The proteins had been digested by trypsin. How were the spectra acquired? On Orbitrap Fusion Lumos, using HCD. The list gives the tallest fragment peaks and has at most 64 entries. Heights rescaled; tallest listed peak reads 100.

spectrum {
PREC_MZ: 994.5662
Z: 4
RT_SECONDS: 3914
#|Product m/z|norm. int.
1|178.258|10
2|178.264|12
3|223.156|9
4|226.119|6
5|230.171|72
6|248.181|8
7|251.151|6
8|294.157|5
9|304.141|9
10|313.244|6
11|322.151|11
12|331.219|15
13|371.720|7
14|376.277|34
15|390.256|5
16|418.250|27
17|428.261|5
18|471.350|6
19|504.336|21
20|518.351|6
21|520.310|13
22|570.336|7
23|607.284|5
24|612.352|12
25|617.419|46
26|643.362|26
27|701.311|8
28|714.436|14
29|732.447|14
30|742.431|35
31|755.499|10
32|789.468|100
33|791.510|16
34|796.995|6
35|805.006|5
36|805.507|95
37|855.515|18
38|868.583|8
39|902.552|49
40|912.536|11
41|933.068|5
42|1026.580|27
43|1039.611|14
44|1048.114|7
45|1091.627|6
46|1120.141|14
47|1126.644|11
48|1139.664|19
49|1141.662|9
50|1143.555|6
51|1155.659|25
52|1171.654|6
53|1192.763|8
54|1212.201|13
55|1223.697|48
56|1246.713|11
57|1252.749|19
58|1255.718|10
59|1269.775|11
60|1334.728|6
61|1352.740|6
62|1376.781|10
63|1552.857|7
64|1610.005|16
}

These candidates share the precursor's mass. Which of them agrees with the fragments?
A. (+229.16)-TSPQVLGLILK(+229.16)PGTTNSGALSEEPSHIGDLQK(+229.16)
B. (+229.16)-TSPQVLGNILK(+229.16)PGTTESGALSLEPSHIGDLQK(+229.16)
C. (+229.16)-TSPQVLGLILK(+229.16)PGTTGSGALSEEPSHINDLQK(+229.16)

(+229.16)-TSPQVLGNILK(+229.16)PGTTESGALSLEPSHIGDLQK(+229.16) (B). The counts of b and y ions that match are 19 for A, 32 for B and 10 for C.

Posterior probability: 0.99
Annotation: 376.277 -> y1, 504.336 -> y2, 617.419 -> y3, 732.447 -> y4, 789.468 -> y5, 902.552 -> y6, 1039.611 -> y7, 520.310 -> y7^2, 1126.644 -> y8, 1223.697 -> y9, 612.352 -> y9^2, 1352.740 -> y10, 1552.857 -> y12, 331.219 -> b1, 418.250 -> b2, 643.362 -> b4, 742.431 -> b5, 855.515 -> b6, 912.536 -> b7, 1026.580 -> b8, 1139.664 -> b9, 1252.749 -> b10, 1610.005 -> b11, 805.507 -> b11^2, 933.068 -> b14^2, 1048.114 -> b16^2, 1091.627 -> b17^2, 1120.141 -> b18^2, 1155.659 -> b19^2, 1212.201 -> b20^2, 1255.718 -> b21^2, 1376.781 -> b23^2, 714.436 -> y4-18, 1334.728 -> y10-18, 796.995 -> b11-17^2, 1246.713 -> b21-18^2, 390.256 -> a2, 223.156 -> internal-HI-28, 226.119 -> internal-PQ, 251.151 -> internal-HI, 304.141 -> internal-PSH-18, 322.151 -> internal-PSH, 471.350 -> internal-LK(+229.16), 607.284 -> internal-PSHIGD, 230.171 -> intact tag